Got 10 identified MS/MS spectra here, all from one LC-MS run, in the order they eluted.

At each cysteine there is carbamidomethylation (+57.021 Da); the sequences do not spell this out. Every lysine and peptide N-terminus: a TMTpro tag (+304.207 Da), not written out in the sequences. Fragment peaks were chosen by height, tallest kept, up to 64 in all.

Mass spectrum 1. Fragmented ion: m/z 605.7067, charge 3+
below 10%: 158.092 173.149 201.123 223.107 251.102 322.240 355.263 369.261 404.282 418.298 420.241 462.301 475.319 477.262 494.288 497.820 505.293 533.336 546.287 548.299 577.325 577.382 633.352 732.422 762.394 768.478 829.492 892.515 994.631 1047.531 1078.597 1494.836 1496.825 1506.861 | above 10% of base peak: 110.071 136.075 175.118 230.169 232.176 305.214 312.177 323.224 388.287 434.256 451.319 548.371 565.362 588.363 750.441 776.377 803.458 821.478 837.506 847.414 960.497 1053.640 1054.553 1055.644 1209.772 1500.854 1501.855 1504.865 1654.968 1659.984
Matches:
* KWAAGQNK | fairly high
Monoisotopic mass: 1814.0984 Da | Bonds covered: 6 of 7 | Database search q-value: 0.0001 | From protein: Endothelial differentiation-related factor 1 (Edf1, Q9JMG1) | Residues: 43-50 | Measured neutral mass: 1814.098 Da | Order not fixed by the main ion series: G5-Q6
Peaks accounted for: {"451.319": "y1", "565.362": "y2", "750.441": "y4", "821.478": "y5", "892.515": "y6", "1078.597": "y7", "369.261": "b1++", "462.301": "b2++", "994.631": "b3", "497.820": "b3++", "533.336": "b4++", "305.214": "whole tag"}

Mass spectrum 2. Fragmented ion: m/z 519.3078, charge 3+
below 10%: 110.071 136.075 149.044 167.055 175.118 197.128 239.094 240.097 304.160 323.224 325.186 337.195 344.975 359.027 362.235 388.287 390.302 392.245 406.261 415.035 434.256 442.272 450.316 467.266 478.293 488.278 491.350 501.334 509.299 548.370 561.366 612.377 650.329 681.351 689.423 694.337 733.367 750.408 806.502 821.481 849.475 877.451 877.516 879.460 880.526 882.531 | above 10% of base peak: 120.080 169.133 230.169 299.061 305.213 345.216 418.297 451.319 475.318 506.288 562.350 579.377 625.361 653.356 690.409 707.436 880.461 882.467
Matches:
* SNFPVQQK | high
Monoisotopic mass: 1554.9015 Da | Bonds covered: 7 of 7 | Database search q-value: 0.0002 | From protein: Trifunctional purine biosynthetic protein adenosine-3 (Gart, Q64737) | Residues: 799-806 | Measured neutral mass: 1554.902 Da | Order not fixed by the main ion series: none
Peaks accounted for: {"451.319": "y1", "579.377": "y2", "707.436": "y3", "806.502": "y4", "392.245": "b1", "506.288": "b2", "653.356": "b3", "750.408": "b4", "849.475": "b5", "561.366": "y2-H2O", "562.350": "y2-NH3", "689.423": "y3-H2O", "690.409": "y3-NH3", "488.278": "b2-H2O", "478.293": "a2", "625.361": "a3", "821.481": "a5", "169.133": "PV-CO internal", "197.128": "PV internal", "325.186": "PVQ internal", "120.080": "imm F", "305.213": "whole tag"}

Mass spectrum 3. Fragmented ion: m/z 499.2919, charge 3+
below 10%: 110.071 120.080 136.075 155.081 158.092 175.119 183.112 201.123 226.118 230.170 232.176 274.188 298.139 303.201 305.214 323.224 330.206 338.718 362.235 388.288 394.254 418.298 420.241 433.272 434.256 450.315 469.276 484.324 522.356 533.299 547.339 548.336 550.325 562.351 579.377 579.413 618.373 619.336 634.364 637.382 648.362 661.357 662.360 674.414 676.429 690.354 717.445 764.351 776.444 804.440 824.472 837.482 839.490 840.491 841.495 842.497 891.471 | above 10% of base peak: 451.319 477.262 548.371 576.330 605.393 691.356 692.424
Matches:
* GDVDISGPK | high
Monoisotopic mass: 1494.8539 Da | Bonds covered: 8 of 8 | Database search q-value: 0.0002 | From protein: AHNAK nucleoprotein (Ahnak, E9Q616) | Residues: 3037-3045 | Measured neutral mass: 1494.854 Da | Order not fixed by the main ion series: none
Peaks accounted for: {"451.319": "y1", "548.371": "y2", "605.393": "y3", "303.201": "y3++", "692.424": "y4", "362.235": "b1", "477.262": "b2", "576.330": "b3", "691.356": "b4", "804.440": "b5", "891.471": "b6", "674.414": "y4-H2O", "394.254": "y5-H2O++", "548.336": "a3", "776.444": "a5", "155.081": "GP internal", "183.112": "IS-H2O internal", "201.123": "IS internal", "305.214": "whole tag"}

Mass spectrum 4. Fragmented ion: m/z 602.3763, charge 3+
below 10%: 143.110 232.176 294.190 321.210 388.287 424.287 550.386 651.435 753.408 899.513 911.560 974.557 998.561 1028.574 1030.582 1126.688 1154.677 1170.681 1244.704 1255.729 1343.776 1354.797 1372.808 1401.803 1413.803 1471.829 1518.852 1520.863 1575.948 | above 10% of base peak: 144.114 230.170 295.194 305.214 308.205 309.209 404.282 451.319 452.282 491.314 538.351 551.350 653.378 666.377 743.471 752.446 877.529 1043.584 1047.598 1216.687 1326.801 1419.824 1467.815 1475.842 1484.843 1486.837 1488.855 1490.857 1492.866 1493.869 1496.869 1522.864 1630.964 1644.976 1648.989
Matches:
* VSIRPAPETVK | fairly high
Monoisotopic mass: 1804.1068 Da | Bonds covered: 6 of 10 | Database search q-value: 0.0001 | From protein: Complement C3 (C3, Q2UVX4) | Residues: 1364-1374 | Measured neutral mass: 1804.107 Da | Order not fixed by the main ion series: I3-A6, P7-E8
Peaks accounted for: {"451.319": "y1", "550.386": "y2", "651.435": "y3", "877.529": "y5", "404.282": "b1", "491.314": "b2", "1154.677": "b8", "1255.729": "b9", "1354.797": "b10", "743.471": "b4-NH3", "911.560": "b6-NH3", "1126.688": "a8", "1326.801": "a10", "305.214": "whole tag"}

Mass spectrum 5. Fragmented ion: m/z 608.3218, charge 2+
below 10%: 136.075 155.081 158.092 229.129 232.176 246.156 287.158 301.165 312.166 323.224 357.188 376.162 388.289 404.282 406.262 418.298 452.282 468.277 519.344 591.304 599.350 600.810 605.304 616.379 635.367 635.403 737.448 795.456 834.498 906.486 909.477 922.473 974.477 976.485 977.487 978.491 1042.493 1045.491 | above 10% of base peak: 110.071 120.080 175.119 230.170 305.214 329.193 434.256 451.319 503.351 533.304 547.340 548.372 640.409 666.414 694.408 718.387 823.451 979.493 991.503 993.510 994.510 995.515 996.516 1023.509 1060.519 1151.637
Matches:
* ELFEM(+15.99)AR | high
Monoisotopic mass: 1214.6290 Da | Bonds covered: 6 of 6 | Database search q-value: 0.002 | From protein: 26S proteasome regulatory subunit 7 (Psmc2, P46471) | Residues: 259-265 | Measured neutral mass: 1214.629 Da | Order not fixed by the main ion series: none
Peaks accounted for: {"175.119": "y1", "246.156": "y2", "434.256": "b1", "547.340": "b2", "694.408": "b3", "823.451": "b4", "158.092": "y1-NH3", "229.129": "y2-NH3", "329.193": "y3-CH4SO", "376.162": "y3-NH3", "605.304": "y5-CH4SO", "718.387": "y6-CH4SO", "906.486": "b5-CH4SO", "1023.509": "b6-H2O", "406.262": "a1", "519.344": "a2", "666.414": "a3", "795.456": "a4", "120.080": "imm F", "305.214": "whole tag"}

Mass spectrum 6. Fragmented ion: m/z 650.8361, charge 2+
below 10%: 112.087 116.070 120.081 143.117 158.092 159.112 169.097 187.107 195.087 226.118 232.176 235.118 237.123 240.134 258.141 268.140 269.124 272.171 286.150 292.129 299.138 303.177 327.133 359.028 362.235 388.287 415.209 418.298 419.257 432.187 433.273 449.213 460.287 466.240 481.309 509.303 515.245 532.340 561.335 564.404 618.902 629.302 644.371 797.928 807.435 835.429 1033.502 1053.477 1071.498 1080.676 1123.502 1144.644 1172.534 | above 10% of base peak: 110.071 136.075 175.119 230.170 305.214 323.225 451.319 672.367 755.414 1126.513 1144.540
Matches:
* GFYYYQR | high
Monoisotopic mass: 1299.6573 Da | Bonds covered: 6 of 6 | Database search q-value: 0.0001 | Measured neutral mass: 1299.658 Da | Order not fixed by the main ion series: none
Peaks accounted for: {"175.119": "y1", "303.177": "y2", "466.240": "y3", "629.302": "y4", "362.235": "b1", "509.303": "b2", "672.367": "b3", "835.429": "b4", "158.092": "y1-NH3", "286.150": "y2-NH3", "449.213": "y3-NH3", "481.309": "a2", "644.371": "a3", "807.435": "a4", "112.087": "imm R-NH3", "120.081": "imm F", "136.075": "imm Y", "305.214": "whole tag"}

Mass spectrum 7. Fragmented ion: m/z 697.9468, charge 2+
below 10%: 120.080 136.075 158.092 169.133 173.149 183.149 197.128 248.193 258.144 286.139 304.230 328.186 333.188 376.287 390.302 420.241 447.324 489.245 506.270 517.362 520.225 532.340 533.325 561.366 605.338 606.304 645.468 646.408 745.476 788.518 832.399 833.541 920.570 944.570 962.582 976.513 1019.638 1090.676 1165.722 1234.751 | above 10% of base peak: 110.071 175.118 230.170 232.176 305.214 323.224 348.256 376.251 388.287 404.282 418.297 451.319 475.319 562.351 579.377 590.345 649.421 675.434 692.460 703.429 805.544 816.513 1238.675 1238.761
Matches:
* AVDLIQK | high
Monoisotopic mass: 1393.8790 Da | Bonds covered: 6 of 6 | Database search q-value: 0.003 | Measured neutral mass: 1393.879 Da | Order not fixed by the main ion series: none
Peaks accounted for: {"451.319": "y1", "579.377": "y2", "692.460": "y3", "805.544": "y4", "920.570": "y5", "1019.638": "y6", "376.251": "b1", "475.319": "b2", "590.345": "b3", "703.429": "b4", "816.513": "b5", "944.570": "b6", "561.366": "y2-H2O", "675.434": "y3-NH3", "788.518": "y4-NH3", "348.256": "a1", "447.324": "a2", "562.351": "a3", "328.186": "VDL internal", "305.214": "whole tag"}

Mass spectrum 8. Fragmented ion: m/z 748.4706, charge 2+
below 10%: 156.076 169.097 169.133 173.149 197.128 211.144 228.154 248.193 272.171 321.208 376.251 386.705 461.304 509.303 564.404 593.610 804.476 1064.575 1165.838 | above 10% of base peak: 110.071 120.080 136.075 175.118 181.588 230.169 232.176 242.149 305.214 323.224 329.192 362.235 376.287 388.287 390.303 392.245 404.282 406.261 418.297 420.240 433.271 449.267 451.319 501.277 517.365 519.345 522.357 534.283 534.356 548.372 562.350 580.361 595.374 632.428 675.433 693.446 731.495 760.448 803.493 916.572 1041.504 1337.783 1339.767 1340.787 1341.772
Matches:
* SGIIQLEK | high
Monoisotopic mass: 1494.9267 Da | Bonds covered: 7 of 7 | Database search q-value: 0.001 | From protein: FAT atypical cadherin 1 (Fat1, A0A1L1SQU7) | Residues: 3203-3210 | Measured neutral mass: 1494.927 Da | Order not fixed by the main ion series: none
Peaks accounted for: {"451.319": "y1", "580.361": "y2", "693.446": "y3", "392.245": "b1", "449.267": "b2", "562.350": "b3", "675.433": "b4", "803.493": "b5", "916.572": "b6", "804.476": "y4-NH3", "534.356": "a3", "305.214": "whole tag"}

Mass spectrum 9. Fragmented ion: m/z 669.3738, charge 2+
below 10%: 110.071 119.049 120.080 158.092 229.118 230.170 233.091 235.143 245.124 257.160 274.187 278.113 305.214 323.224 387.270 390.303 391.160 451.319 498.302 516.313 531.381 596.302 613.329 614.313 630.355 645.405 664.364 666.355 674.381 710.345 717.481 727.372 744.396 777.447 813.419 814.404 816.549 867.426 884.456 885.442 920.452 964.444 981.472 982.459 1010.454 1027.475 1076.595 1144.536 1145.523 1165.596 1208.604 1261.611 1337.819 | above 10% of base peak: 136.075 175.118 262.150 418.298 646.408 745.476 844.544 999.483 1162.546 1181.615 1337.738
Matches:
* LMDLLADSR | high
Monoisotopic mass: 1336.7345 Da | Bonds covered: 5 of 8 | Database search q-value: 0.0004 | From protein: General vesicular transport factor p115 (Uso1, Q9Z1Z0) | Residues: 171-179 | Measured neutral mass: 1336.733 Da | Order not fixed by the main ion series: M2-D3, L5-D7
Peaks accounted for: {"175.118": "y1", "262.150": "y2", "674.381": "y6", "920.452": "y8", "418.298": "b1", "664.364": "b3", "777.447": "b4", "1076.595": "b7", "158.092": "y1-NH3", "245.124": "y2-NH3", "390.303": "a1", "1337.738": "precursor", "305.214": "whole tag"}

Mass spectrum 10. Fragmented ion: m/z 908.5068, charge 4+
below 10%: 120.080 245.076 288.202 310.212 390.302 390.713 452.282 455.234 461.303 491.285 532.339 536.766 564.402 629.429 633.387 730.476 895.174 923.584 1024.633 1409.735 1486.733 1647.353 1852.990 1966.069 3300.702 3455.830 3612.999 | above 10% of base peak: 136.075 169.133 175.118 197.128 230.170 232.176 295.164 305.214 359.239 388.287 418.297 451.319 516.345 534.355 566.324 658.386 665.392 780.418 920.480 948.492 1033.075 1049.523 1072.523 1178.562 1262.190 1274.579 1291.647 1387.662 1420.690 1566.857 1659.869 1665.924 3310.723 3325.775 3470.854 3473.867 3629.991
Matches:
* LNTAEDAKDVIKEIEEFDGLEALR | high
Monoisotopic mass: 3629.9974 Da | Bonds covered: 16 of 23 | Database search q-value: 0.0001 | From protein: Ran GTPase-activating protein 1 (Rangap1, P46061) | Residues: 32-55 | Measured neutral mass: 3629.998 Da | Order not fixed by the main ion series: A4-D6, A7-D9, F17-D18, G19-E21
Peaks accounted for: {"175.118": "y1", "288.202": "y2", "359.239": "y3", "658.386": "y6", "920.480": "y8", "1049.523": "y9", "1178.562": "y10", "1291.647": "y11", "1420.690": "y12", "1852.990": "y13", "1966.069": "y14", "1033.075": "y15++", "895.174": "y18+++", "418.297": "b1", "532.339": "b2", "633.387": "b3", "948.492": "b6", "1566.857": "b9", "1665.924": "b10", "3325.775": "b22-H2O", "390.302": "a1", "120.080": "imm F", "305.214": "whole tag"}

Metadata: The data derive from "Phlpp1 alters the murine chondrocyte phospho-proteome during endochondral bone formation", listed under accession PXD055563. The origin of the sample is Mus musculus. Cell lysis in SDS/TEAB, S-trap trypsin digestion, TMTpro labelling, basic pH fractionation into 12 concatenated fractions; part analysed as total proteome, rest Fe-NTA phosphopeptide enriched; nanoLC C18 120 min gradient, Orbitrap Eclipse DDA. Sample conditions: material: chondrocytes; extract: total protein (unenriched); fraction: 11. The sample was digested using trypsin.